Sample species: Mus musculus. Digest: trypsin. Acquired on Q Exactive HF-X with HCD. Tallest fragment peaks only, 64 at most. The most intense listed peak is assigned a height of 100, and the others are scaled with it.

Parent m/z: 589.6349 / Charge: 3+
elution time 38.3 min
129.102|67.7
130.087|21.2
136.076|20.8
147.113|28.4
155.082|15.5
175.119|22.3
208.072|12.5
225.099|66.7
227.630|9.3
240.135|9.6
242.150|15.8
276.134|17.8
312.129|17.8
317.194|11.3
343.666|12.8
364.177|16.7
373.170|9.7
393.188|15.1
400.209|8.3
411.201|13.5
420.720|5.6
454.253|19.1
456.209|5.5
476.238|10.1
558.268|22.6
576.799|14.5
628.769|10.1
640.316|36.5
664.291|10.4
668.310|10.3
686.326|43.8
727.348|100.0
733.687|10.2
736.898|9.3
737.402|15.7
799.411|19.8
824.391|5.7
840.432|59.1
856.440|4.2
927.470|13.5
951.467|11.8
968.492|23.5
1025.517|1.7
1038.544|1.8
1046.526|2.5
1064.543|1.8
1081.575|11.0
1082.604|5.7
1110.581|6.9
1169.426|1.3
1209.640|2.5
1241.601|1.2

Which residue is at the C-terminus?
Arginine, written R.

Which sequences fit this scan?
{"SHSVFQLQISGEHAAR": "confident, 99%"}

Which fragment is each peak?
{"y7": 727.348, "b2": 225.099, "y8": 840.432, "b6": 686.326, "y6": 640.316, "y9": 968.492, "b5": 558.268, "y1": 175.119, "b7": 799.411, "y4": 454.253, "FQ internal": 276.134, "b3": 312.129, "y7++": 364.177, "QL internal": 242.150, "b4-H2O": 393.188, "b4": 411.201, "b8": 927.470, "b6++": 343.666, "y9-NH3": 951.467, "y3": 317.194, "y10": 1081.575, "b6-H2O": 668.310, "y9-NH3++": 476.238, "y4++": 227.630, "b7++": 400.209, "y8++": 420.720, "y11": 1209.640, "y10-NH3": 1064.543}

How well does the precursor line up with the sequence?
theoretical_mz=589.6359; error=-1.8 ppm.